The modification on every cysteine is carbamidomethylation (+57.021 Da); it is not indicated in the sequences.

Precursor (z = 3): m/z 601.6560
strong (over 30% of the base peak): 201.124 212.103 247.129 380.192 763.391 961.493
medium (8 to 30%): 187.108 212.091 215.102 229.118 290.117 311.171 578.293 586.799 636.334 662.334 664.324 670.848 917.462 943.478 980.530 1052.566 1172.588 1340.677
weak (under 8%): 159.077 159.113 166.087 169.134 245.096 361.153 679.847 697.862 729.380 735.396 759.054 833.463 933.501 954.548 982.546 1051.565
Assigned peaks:
  247.129 y2 +DL
  159.077 b2 +TG
  290.117 b3 +M
  361.153 b4 +A
  664.324 b6 +FR
  763.391 b7 +V
  961.493 b9 +PT
  1172.588 b11 +PN
  586.799 b11++
  636.334 b12++ +V
  679.847 b13++ +S
  729.380 b14++ +V
  229.118 y2-H2O
  943.478 b9-H2O
  1340.677 b13-H2O
  670.848 b13-H2O++
  735.396 a7
  933.501 a9
  159.113 int(VS-CO)
  187.108 int(VS)
  212.103 int(PN)
  215.102 int(VD)
  311.171 int(PNV)
Call: TGMAFRVPTPNVSVVDL
P(correct): 99%
Alternative assignments: none in contention
Modified residues: none
Precursor error: +3.6 ppm
Intensity explained: 72%
Backbone bonds with an ion: 11 of 16
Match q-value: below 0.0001

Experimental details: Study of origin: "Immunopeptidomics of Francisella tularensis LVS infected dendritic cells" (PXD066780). Enzyme: none (no digestion step). These spectra were measured on Q Exactive.